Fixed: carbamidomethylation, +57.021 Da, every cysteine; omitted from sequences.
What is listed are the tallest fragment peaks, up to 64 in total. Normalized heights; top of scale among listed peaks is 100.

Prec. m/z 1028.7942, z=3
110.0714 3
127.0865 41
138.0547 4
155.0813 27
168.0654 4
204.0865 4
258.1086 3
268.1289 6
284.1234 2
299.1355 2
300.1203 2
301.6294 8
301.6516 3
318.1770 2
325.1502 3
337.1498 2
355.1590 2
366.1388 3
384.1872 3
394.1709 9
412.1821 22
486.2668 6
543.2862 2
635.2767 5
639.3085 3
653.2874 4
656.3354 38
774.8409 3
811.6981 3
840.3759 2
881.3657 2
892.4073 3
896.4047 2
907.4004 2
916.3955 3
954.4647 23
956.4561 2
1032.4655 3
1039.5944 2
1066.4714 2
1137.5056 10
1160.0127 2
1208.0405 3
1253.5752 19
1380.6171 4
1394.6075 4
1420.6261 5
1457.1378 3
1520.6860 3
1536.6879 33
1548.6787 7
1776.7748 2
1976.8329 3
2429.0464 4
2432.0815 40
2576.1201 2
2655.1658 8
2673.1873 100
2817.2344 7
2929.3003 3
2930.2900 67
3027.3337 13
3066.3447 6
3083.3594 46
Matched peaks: 318.1770 y3 +GNK; 486.2668 y5 +PA; 543.2862 y6 +G; 656.3354 y7 +P(ox); 954.4647 y10 +P(ox)GQ; 1253.5752 y13 +P(ox)GE; 1536.6879 y16 +PGE; 1160.0127 y24++; 2432.0815 y25 +P(ox); 2576.1201 y27 +GS; 2673.1873 y28 +P; 1380.6171 y29++ +S; 2817.2344 y30 +G; 2930.2900 y31 +P(ox); 3027.3337 y32 +P; 155.0813 b2 +GP; 268.1289 b3 +P(ox); 325.1502 b4 +G; 412.1821 b5 +S; 653.2874 b8 +PGS; 1548.6787 b17; 774.8409 b17++; 916.3955 b20++ +PGE; 2429.0464 b26; 639.3085 y7-NH3; 384.1872 y8-NH3++; 1066.4714 y11-NH3; 1208.0405 y25-NH3++; 2655.1658 y28-H2O; 1457.1378 y31-NH3++; 394.1709 b5-H2O; 635.2767 b8-H2O; 907.4004 b20-H2O++; 127.0865 a2; 1520.6860 a17; 258.1086 internal-P(ox)GS; 284.1234 internal-PGE; 299.1355 internal-P(ox)GQ; 300.1203 internal-GEP(ox); 355.1590 internal-PP(ox)GS; 110.0714 immonium H
Potential peptides:
- GPP(ox)GSPGSP(ox)GAQGFQGHPGEP(ox)GEP(ox)GQP(ox)GPAGNK (prob. 40%)
Observed mass: 3083.361 Da

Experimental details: The biological source of the sample is Xenopus laevis. Recorded for this sample: material: calvaria bone (frontoparietal); time: stage NF60 (metamorphic tadpole). The peptides result from digestion with trypsin. Run on Q Exactive HF-X. The software merged each recognised isotope cluster into one peak at charge 1.